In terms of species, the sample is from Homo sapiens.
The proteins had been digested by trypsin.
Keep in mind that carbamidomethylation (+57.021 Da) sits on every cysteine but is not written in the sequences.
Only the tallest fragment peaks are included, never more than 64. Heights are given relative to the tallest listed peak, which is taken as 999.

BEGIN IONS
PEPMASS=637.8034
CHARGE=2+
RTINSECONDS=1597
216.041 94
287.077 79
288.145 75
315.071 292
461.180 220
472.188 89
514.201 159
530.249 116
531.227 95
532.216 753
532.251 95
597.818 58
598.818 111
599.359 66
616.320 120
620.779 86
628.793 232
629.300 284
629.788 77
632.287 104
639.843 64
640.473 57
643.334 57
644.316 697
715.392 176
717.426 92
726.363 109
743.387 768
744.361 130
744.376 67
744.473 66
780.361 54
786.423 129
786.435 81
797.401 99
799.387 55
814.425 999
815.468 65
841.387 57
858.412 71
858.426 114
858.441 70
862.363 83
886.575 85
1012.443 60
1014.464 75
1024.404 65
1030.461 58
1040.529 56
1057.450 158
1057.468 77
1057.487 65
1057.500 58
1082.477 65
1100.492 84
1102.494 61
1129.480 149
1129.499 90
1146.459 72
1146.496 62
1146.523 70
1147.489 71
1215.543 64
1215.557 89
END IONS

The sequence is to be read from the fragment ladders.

Charge 2+ and m/z 637.8034 put the neutral mass of the precursor at 1273.592 Da.

From a start of water plus a proton (19.018), the y ions read from the C-terminal end:
y? 461.180: +442.162 = unidentified residues
y? 532.216: +71.036 = A
y? 744.376: +212.160 = tentatively L/I + V, order unknown
y? 858.412: +114.036 = N
Final y -> MH+: 416.19 = unidentified residues

b-ion series, N-terminus onward, starting at 1.007 (a proton):
b2 288.145: +287.138 = tentatively M + R, or T + W, order unknown
b4 531.227: +243.082 = tentatively D + Q, or E + N, or G + W, order unknown
b5 644.316: +113.089 = L/I
b6 743.387: +99.071 = V
b7 814.425: +71.038 = A
b8 1057.450: +243.025 = Y(+79.97)
MH+ - H2O - last b ion: 199.14 = tentatively A + K, order unknown

Given the precursor mass, the b ion at 288.145 and the y ion at 858.412 break bonds that are 129.05 apart: E

So far the sequence reads [287.138]ENLVAY[Phospho][199.14], with masses in place of the unread parts. Leu and Ile weigh the same, so both are written L.

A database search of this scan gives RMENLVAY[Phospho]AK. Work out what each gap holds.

RM accounts for the 287.138 gap (calc. 287.142).
AK accounts for the 199.14 gap (calc. 199.132).
Whole peptide: calculated 1273.589 Da, measured 1273.592.

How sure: 99%
Peaks accounted for: 814.425 -> b7, 743.387 -> b6, 532.216 -> y4, 644.316 -> b5, 315.071 -> internal AY[Phospho], 629.300 -> parent-H2O++ M+1, 628.793 -> parent-H2O++, 461.180 -> y3, 715.392 -> a6, 514.201 -> b4-NH3, 1057.450 -> b8, 786.423 -> a7, 616.320 -> a5, 726.363 -> b6-NH3, 797.401 -> b7-NH3, 531.227 -> b4, 216.041 -> imm(Y(ph)), 1100.492 -> y9-H2O, 287.077 -> internal AY[Phospho]-CO, 288.145 -> b2, 858.412 -> y7, 744.376 -> y6, 841.387 -> y7-NH3